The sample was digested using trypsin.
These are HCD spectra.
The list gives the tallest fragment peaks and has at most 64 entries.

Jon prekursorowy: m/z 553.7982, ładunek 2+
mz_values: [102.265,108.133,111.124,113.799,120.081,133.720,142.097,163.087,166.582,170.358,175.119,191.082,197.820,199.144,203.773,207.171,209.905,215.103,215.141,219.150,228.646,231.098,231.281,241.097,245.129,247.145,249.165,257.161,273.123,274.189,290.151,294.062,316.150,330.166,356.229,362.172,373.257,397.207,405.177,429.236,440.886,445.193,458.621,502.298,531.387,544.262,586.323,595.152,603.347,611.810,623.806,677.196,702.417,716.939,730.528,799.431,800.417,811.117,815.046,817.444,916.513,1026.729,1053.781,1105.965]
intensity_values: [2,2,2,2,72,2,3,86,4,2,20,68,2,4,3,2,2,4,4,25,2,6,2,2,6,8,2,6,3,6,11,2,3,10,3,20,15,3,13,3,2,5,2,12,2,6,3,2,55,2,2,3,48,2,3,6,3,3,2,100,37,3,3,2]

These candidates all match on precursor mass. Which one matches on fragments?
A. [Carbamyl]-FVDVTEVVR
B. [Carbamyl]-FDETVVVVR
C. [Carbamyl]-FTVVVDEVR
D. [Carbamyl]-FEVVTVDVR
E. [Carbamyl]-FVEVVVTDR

[Carbamyl]-FVDVTEVVR, choice A. Count the b and y ions that match: 11 for A, 5 for B, 4 for C, 4 for D and 5 for E.

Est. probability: 0.99
Fragment assignments: y1 = 175.119; y2 = 274.189; y3 = 373.257; y4 = 502.298; y5 = 603.347; y6 = 702.417; y7 = 817.444; y8 = 916.513; b1 = 191.082; b2 = 290.151; b3 = 405.177; y2-17 = 257.161; y3-17 = 356.229; y5-17 = 586.323; y7-18 = 799.431; y7-17 = 800.417; a1 = 163.087; int(VV) = 199.144; int(VD) = 215.103; int(TE) = 231.098; int(DVT) = 316.150; int(VTE) = 330.166; int(VTEV) = 429.236; int(DVTE) = 445.193; imm. F = 120.081